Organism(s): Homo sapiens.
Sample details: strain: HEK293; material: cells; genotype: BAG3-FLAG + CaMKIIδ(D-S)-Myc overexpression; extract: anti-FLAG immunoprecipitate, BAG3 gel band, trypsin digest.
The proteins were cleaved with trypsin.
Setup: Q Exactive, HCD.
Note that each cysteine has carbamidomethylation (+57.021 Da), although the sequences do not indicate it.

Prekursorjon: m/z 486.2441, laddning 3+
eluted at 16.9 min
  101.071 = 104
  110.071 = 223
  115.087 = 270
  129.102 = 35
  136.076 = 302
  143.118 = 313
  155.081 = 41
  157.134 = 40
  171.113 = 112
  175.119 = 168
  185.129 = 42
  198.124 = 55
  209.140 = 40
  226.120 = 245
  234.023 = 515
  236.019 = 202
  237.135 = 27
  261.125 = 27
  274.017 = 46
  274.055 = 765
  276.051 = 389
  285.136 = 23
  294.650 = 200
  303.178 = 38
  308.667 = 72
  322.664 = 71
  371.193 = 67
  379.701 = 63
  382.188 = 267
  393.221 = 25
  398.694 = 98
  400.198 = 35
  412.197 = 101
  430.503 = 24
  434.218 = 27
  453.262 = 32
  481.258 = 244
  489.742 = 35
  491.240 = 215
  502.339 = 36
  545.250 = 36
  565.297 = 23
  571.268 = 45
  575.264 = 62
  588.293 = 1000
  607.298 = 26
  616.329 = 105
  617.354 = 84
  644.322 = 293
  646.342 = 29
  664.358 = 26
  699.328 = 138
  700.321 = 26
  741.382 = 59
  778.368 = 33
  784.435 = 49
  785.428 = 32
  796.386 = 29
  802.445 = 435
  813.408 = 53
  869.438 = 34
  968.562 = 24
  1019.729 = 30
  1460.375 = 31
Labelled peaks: y5+ 588.293, imm Y 136.076, b5+ 644.322, b3+ 382.188, internal-PQ 226.120, b4+ 481.258, imm H 110.071, y4+ 491.240, y5++ 294.650, y1+ 175.119, y6-NH3+ 699.328, a5+ 616.329, imm Q 101.071, y7-NH3++ 398.694, b5++ 322.664, b6++ 371.193, b6+ 741.382, internal-PQ-CO 198.124, y7+ 813.408, y5-NH3+ 571.268, internal-PG 155.081, internal-HV-CO 209.140, y2+ 303.178, internal-HVY 400.198, b7+ 869.438, a4+ 453.262, y7-NH3+ 796.386, internal-YP 261.125, internal-HV 237.135, y3+ 434.218, internal-FH 285.136
Possible sequences:
1. PFHVYPQPGMQR | 99%
PTMs: none; Elemental formula: C67H97N19O16S; Precursor mass error: +1.6 ppm; Share of listed intensity explained: 52%; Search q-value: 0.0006; Protein match: BAG family molecular chaperone regulator 3 (BAG3, O95817); Residues: 110-121; Organism: Homo sapiens; Cleavage: one end was not made by the enzyme; Order not fixed by the main ion series: P1-H3